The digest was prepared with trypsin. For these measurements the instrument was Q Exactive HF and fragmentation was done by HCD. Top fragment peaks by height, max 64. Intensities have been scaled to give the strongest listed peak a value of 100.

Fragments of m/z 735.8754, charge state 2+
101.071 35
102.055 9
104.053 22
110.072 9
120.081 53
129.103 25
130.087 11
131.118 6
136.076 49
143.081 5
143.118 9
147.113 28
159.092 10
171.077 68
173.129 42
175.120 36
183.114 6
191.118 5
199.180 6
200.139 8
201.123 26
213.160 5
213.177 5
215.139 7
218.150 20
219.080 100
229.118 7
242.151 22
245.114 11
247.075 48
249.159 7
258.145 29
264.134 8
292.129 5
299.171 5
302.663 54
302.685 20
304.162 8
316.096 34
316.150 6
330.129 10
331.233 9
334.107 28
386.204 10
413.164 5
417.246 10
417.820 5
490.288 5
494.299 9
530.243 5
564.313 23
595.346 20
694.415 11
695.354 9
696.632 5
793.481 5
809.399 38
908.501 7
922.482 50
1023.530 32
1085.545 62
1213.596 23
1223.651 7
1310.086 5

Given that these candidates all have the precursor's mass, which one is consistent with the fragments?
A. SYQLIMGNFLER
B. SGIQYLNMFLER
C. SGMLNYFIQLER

B. b and y ions matched to peaks: 4 for A, 11 for B and 3 for C.

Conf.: near certain, 98%
Interpreted peaks:
m/z 175.120: y1+
m/z 304.162: y2+
m/z 417.246: y3+
m/z 564.313: y4+
m/z 695.354: y5+
m/z 809.399: y6+
m/z 922.482: y7+
m/z 1085.545: y8+
m/z 1213.596: y9+
m/z 258.145: b3+
m/z 386.204: b4+
m/z 299.171: int. GIQ
m/z 101.071: imm Q
m/z 102.055: imm E
m/z 104.053: imm M
m/z 120.081: imm F
m/z 136.076: imm Y